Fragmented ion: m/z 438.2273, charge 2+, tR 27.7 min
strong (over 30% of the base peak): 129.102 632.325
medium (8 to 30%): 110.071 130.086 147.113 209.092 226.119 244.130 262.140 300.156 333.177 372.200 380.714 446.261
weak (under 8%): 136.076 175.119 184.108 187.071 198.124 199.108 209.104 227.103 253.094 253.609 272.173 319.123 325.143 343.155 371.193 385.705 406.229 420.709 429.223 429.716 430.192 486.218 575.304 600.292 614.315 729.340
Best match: DKGELADK - 0.99
Monoisotopic mass: 874.4396 Da
Precursor mass error: +0.5 ppm
Observed mass: 874.440 Da
Residues the ladder does not order: none
Annotated peaks: y1-18 = 129.102 | y1-17 = 130.086 | y1 = 147.113 | internal GE = 187.071 | b2-18 = 226.119 | b2-17 = 227.103 | b2 = 244.130 | y2 = 262.140 | internal GEL = 300.156 | y3 = 333.177 | internal GELA = 371.193 | y7-17^2 = 372.200 | y7^2 = 380.714 | parent-18^2 = 429.223 | parent-17^2 = 429.716 | b4 = 430.192 | y4 = 446.261 | y5 = 575.304 | b6 = 614.315 | y6 = 632.325 | b7 = 729.340

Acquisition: For digestion, trypsin was used. For these measurements the instrument was Orbitrap Exploris 480 and fragmentation was done by HCD.